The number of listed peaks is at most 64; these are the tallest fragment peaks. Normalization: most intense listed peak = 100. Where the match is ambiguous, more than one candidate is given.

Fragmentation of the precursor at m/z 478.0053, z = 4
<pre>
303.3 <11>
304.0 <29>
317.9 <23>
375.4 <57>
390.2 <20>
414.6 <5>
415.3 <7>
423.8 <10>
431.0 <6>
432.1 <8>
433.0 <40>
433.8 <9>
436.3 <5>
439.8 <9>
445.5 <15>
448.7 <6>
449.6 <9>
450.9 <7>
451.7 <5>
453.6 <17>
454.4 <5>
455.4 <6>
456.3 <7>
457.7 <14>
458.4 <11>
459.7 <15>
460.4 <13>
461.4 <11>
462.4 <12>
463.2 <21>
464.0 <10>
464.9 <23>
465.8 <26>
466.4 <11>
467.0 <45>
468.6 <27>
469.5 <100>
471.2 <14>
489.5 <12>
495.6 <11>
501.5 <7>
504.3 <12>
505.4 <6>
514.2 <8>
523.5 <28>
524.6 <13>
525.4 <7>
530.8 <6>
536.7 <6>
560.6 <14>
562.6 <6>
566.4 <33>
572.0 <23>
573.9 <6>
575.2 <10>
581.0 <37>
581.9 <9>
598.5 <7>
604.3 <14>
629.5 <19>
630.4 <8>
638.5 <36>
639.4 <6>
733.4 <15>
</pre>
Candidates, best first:
* VLRQHDDIAKGTANSGAR [0.99]
PTMs: none | Formula: C78H133N29O27 | Calculated mass: 1907.9926 Da | Precursor error: -0.2 ppm | Bond coverage: 10 of 17 | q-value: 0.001 | Source protein: Uncharacterized protein (KIW84_052546, A0A9D4WMY0) | Position in protein: 257-274 | Measured neutral mass: 1907.992 Da | Order taken from the database: V1-L2, R3-H5, A9-K10, G11-T12, G16-R18
Peak annotations:
<pre>
303.3 <11> = y(3)
304.0 <29> = unknown
317.9 <23> = b(5)^2
375.4 <57> = b(6)^2
390.2 <20> = y(4)
414.6 <5> = unknown
415.3 <7> = unknown
423.8 <10> = unknown
431.0 <6> = unknown
432.1 <8> = unknown
433.0 <40> = b(7)^2
433.8 <9> = unknown
436.3 <5> = unknown
439.8 <9> = unknown
445.5 <15> = unknown
448.7 <6> = unknown
449.6 <9> = unknown
450.9 <7> = unknown
451.7 <5> = unknown
453.6 <17> = unknown
454.4 <5> = unknown
455.4 <6> = unknown
456.3 <7> = unknown
457.7 <14> = unknown
458.4 <11> = unknown
459.7 <15> = unknown
460.4 <13> = unknown
461.4 <11> = unknown
462.4 <12> = unknown
463.2 <21> = unknown
464.0 <10> = unknown
464.9 <23> = unknown
465.8 <26> = unknown
466.4 <11> = unknown
467.0 <45> = y(10)^2
468.6 <27> = unknown
469.5 <100> = b(13)^3
471.2 <14> = unknown
489.5 <12> = unknown
495.6 <11> = unknown
501.5 <7> = unknown
504.3 <12> = y(5)
505.4 <6> = unknown
514.2 <8> = unknown
523.5 <28> = y(11)^2
524.6 <13> = unknown
525.4 <7> = unknown
530.8 <6> = unknown
536.7 <6> = unknown
560.6 <14> = unknown
562.6 <6> = unknown
566.4 <33> = y(16)^3
572.0 <23> = unknown
573.9 <6> = unknown
575.2 <10> = y(6)
581.0 <37> = y(12)^2
581.9 <9> = unknown
598.5 <7> = unknown
604.3 <14> = unknown
629.5 <19> = unknown
630.4 <8> = unknown
638.5 <36> = y(13)^2
639.4 <6> = unknown
733.4 <15> = y(8)
</pre>

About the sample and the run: Sample species: Lathyrus oleraceus. Sample conditions: strain: k-8274 (cv. Vendevil, highly responsive); material: root; treatment: Rhizobium leguminosarum bv. viciae RCAM 1026 + arbuscular mycorrhizal fungi; time: 4 weeks growth; medium: non-sterile soil. The digesting enzyme was trypsin. Instrument: LTQ Orbitrap, CID. Fragment masses are of low resolution, good to about 0.5 m/z.